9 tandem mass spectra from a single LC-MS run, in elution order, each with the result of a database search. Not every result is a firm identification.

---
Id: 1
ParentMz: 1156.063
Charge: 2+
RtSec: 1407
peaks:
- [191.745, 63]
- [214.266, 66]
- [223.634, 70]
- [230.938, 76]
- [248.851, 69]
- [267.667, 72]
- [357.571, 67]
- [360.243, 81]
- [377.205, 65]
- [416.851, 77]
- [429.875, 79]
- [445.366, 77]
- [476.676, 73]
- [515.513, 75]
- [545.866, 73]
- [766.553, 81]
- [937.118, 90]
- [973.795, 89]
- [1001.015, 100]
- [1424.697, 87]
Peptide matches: not identified

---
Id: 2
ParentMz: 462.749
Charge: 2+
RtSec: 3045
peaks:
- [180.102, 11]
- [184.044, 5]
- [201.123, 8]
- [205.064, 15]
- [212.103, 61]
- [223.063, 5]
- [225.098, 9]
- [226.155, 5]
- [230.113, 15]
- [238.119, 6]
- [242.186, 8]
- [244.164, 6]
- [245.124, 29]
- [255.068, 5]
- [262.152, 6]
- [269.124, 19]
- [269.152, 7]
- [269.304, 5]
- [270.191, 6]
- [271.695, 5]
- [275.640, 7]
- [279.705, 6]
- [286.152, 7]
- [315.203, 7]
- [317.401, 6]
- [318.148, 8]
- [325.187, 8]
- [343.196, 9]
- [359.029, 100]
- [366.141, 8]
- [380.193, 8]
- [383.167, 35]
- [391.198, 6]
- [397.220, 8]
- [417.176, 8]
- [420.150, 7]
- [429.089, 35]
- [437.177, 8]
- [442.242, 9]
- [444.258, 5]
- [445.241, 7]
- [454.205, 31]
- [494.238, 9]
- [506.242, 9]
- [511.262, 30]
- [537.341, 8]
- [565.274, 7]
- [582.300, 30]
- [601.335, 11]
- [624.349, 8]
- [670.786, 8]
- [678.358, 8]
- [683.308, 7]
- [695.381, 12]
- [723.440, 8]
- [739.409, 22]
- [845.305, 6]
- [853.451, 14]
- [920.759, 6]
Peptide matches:
1. HSVPLM(+15.99)PK, 0.35
Ion assignments: 225.098 -> b2; 226.155 -> y2-H2O; 244.164 -> y2; 391.198 -> y3; 537.341 -> y5-CH4SO; 601.335 -> y5; 723.440 -> y7-CH4SO

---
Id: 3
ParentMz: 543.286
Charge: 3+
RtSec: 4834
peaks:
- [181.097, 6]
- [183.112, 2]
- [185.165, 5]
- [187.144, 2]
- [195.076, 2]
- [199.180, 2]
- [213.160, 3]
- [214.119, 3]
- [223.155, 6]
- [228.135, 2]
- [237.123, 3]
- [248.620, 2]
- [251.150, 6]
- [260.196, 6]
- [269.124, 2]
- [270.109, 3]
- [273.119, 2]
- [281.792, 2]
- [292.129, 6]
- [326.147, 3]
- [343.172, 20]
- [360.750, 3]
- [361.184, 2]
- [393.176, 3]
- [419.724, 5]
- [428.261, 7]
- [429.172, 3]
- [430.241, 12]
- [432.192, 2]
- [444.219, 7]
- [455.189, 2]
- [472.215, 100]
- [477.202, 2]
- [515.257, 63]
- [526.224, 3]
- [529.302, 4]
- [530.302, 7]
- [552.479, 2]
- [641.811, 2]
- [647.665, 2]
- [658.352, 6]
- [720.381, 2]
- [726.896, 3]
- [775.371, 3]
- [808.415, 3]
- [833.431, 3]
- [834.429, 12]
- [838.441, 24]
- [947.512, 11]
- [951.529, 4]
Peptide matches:
1. FFGEISILEIM(+15.99)ANK, 0.35
Ion assignments: 361.184 -> y6²⁺; 658.352 -> y12-H2O²⁺; 834.429 -> y7; 947.512 -> y8

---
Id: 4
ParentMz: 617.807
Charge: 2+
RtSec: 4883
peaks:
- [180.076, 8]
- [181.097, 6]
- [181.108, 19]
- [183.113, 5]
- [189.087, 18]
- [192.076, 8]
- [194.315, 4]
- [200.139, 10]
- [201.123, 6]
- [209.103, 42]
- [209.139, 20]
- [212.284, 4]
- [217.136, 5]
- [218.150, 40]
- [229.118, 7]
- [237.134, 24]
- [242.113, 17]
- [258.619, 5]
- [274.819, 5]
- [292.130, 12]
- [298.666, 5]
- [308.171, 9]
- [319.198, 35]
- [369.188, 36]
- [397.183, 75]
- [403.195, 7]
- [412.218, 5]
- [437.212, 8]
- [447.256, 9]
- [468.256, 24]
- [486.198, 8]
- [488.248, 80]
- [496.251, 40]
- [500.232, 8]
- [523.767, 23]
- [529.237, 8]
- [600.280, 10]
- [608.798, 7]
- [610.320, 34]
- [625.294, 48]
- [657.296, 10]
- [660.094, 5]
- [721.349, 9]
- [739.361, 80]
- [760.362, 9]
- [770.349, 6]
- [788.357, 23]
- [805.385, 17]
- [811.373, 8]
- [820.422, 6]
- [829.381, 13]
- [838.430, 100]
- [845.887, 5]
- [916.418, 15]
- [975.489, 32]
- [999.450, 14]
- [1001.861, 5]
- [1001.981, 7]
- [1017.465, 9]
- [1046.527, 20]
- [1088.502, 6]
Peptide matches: no confident match

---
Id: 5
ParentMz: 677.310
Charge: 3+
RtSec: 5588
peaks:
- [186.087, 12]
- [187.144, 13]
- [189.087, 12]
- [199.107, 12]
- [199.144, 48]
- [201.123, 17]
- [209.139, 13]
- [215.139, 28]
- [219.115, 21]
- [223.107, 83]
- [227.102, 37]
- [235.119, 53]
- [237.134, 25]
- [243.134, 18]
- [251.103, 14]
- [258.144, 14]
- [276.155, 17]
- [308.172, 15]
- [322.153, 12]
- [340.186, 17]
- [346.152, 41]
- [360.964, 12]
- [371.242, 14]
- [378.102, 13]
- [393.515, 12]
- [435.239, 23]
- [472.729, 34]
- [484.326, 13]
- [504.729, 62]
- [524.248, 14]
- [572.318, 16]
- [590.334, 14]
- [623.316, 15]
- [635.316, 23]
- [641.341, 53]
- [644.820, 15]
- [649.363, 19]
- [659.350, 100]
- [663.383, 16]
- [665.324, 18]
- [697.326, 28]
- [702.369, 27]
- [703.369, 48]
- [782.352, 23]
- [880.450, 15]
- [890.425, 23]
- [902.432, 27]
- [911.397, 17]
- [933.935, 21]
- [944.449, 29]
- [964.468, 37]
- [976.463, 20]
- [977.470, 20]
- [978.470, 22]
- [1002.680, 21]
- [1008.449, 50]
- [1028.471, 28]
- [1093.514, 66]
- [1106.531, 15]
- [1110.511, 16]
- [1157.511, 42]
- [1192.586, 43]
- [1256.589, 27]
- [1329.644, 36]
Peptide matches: unknown

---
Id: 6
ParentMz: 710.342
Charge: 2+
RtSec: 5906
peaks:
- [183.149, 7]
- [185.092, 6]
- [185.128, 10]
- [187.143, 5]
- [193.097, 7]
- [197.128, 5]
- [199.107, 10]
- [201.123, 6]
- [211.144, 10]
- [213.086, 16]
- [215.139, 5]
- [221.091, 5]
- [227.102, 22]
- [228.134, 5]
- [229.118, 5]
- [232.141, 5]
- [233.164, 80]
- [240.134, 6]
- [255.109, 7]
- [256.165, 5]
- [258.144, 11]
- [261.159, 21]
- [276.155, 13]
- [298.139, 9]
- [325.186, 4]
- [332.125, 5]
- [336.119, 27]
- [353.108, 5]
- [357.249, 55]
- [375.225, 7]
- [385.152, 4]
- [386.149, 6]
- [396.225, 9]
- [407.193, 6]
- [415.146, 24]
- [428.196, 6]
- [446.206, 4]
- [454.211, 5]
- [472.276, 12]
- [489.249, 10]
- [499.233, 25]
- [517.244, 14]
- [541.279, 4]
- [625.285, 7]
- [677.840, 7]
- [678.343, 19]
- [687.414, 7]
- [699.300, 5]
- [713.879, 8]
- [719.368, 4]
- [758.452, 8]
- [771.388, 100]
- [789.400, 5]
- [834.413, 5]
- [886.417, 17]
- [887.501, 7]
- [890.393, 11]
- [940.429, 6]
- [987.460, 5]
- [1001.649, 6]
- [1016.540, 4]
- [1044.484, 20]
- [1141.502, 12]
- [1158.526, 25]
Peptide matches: no peptide assigned
Several fragments fit a peptide of similar m/z: FLNGTDPSDDPLK/2 at m/z 709.84, with 261.159 -> b2; 357.249 -> y3; 472.276 -> y4; 771.388 -> y7; 886.417 -> y8; 987.460 -> y9; 1044.484 -> y10; 1158.526 -> y11

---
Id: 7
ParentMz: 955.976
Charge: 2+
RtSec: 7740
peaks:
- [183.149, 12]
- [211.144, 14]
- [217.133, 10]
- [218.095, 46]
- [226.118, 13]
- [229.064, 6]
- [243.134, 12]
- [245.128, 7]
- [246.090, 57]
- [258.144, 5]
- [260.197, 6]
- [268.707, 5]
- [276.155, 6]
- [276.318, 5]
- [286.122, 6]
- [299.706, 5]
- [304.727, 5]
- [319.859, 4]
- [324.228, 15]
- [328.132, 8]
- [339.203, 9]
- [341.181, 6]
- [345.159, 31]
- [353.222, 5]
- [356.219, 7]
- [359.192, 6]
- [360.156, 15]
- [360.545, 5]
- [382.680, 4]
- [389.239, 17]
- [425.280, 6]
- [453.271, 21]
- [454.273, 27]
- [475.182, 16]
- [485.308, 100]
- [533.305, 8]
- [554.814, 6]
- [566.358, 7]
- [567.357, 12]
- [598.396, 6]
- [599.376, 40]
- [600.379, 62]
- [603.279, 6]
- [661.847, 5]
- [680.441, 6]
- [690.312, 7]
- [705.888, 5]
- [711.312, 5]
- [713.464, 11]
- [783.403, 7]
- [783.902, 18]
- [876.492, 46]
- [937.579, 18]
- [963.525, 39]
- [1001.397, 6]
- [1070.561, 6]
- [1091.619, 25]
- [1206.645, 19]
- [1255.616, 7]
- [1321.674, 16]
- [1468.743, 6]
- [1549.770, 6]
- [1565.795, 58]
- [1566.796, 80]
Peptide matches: unknown

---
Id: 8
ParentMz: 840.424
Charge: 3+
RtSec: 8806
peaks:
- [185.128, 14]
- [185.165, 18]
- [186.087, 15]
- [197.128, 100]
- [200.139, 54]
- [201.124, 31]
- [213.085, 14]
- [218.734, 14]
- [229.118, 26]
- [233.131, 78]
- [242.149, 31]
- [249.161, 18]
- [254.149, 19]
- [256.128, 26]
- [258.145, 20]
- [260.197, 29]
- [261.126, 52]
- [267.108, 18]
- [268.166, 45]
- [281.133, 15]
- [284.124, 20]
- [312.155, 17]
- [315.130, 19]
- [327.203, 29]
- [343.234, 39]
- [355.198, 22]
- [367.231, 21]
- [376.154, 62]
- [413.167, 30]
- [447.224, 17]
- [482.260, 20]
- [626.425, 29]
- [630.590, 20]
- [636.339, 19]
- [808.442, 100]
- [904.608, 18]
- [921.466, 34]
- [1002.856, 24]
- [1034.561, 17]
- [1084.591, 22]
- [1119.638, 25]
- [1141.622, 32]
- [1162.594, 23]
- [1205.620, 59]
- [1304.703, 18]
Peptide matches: none found

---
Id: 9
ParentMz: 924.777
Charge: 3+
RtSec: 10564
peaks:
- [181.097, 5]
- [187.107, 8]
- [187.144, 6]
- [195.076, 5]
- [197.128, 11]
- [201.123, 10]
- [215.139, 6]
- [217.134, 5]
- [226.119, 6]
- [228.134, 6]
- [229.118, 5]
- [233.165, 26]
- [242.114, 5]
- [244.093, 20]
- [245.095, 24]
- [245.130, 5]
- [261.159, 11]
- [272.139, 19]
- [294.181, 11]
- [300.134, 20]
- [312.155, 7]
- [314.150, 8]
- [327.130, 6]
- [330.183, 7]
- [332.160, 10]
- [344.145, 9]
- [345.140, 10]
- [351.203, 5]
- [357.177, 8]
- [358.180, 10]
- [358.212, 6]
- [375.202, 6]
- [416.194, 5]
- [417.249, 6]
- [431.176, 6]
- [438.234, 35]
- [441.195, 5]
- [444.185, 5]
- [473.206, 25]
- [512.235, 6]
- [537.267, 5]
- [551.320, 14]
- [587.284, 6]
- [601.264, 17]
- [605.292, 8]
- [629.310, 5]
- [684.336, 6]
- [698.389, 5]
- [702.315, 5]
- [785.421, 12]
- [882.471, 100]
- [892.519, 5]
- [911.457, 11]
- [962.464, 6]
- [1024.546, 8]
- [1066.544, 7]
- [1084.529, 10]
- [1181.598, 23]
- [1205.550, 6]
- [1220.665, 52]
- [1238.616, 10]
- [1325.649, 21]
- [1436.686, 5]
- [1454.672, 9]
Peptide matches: no reliable match

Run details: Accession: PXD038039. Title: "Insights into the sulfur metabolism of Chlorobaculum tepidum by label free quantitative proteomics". organism=Chlorobaculum tepidum TLS. Sample conditions: material: whole cell lysate; time: 20 hours post incubation. Proteolysis was carried out with trypsin. Fragmentation was carried out by HCD.